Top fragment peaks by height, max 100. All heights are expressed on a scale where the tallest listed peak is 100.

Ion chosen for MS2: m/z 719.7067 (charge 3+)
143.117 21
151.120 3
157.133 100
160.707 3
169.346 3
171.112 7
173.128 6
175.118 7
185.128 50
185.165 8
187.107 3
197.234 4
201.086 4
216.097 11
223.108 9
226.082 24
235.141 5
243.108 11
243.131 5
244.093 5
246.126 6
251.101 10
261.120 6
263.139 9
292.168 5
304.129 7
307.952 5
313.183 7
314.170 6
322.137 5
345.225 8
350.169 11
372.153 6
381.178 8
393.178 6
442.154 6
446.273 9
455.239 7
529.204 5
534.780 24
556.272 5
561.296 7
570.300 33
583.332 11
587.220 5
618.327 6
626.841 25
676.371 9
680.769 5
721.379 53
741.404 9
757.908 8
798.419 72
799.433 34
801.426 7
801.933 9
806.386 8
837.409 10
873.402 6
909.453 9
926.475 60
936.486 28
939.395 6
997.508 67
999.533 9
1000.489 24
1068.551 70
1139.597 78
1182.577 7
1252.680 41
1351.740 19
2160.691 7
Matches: {"AIENQSYVIAAAQGGTHTGLR": 0.99}
Mods: none
Molecular formula: C92H149N29O31
Mass error: +0.4 ppm
Intensity explained: 74%
Bonds covered: 16 of 20
Organism: Bdellovibrio bacteriovorus
Peak annotations: 157.133: a(2), 1139.597: y(12), 798.419: y(8), 1068.551: y(11), 997.508: y(10), 926.475: y(9), 185.128: b(2), 1252.680: y(13), 570.300: y(12)^2+, 626.841: y(13)^2+, 226.082: int(EN-H2O), 534.780: y(11)^2+, 143.117: int(GL-CO), 1351.740: y(14), 216.097: int(QS), 350.169: int(SYV), 583.332: y(5), 243.108: int(NQ), 251.101: int(SY), 741.404: y(7), 263.139: int(YV), 676.371: y(14)^2+, 801.933: y(16)^2+ isotope, 223.108: int(SY-CO), 909.453: y(9)-NH3, 446.273: y(4), 757.908: y(15)^2+, 345.225: y(3), 175.118: y(1), 561.296: y(12)-H2O^2+, 171.112: int(GL), 801.426: y(16)^2+, 314.170: b(3), 372.153: int(ENQ), 618.327: y(13)-NH3^2+, 556.272: b(5), 244.093: int(EN), 292.168: y(5)^2+

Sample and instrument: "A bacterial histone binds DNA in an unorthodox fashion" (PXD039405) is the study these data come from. The sample: organism: Bdellovibrio bacteriovorus; material: cells; extract: whole cell extract; method: Q Exactive, HCD, 120 min gradient. Digestion of the proteins employed trypsin. Fragmentation type: HCD.